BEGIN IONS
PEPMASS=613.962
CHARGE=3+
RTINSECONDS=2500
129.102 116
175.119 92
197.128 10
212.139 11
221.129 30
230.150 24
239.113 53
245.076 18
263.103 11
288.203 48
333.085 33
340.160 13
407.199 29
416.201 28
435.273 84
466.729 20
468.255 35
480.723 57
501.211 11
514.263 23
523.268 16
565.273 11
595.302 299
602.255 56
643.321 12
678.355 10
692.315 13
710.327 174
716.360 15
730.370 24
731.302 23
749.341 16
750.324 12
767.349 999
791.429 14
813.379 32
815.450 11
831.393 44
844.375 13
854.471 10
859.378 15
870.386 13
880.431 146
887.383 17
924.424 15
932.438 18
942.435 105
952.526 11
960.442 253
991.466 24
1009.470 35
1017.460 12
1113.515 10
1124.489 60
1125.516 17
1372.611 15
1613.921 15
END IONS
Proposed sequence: TKTHTFDEIGDC[Carbamidomethyl]FIR
Confidence: 98%
Chemical formula: C80H122N22O26S | Calculated monoisotopic mass: 1838.8621 Da | Bonds covered: 11 of 14 | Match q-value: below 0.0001 | Protein's organism: Sordaria macrospora | Precursor neutral mass: 1838.864 Da | Order not fixed by the main ion series: T1-K2, T3-H4, T5-F6
Peak annotations: 175.119 y1, 212.139 b2-H2O, 230.150 b2, 239.113 internal-TH, 245.076 internal-DE, 263.103 internal-FD, 288.203 y2, 333.085 internal-GDC[Carbamidomethyl], 340.160 internal-THT, 407.199 b7-H2O++, 416.201 b7++, 435.273 y3, 468.255 b4, 480.723 b8++, 501.211 internal-HTFD, 595.302 y4, 692.315 y5-H2O, 710.327 y5, 716.360 b6, 749.341 y6-H2O, 750.324 y6-NH3, 767.349 y6, 813.379 b7-H2O, 831.393 b7, 880.431 y7, 942.435 b8-H2O, 960.442 b8, 991.466 y8-H2O, 1009.470 y8, 1113.515 b10-NH3, 1124.489 y9, 1372.611 y11

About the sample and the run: Species sampled: Sordaria macrospora. Recorded for this sample: strain: R19027 (wild type); genotype: wild type; genome: PRJNA391581; material: mycelium; time: 7 days; medium: BMM liquid medium; method: trypsin digestion, pH 8. The sample was digested using trypsin.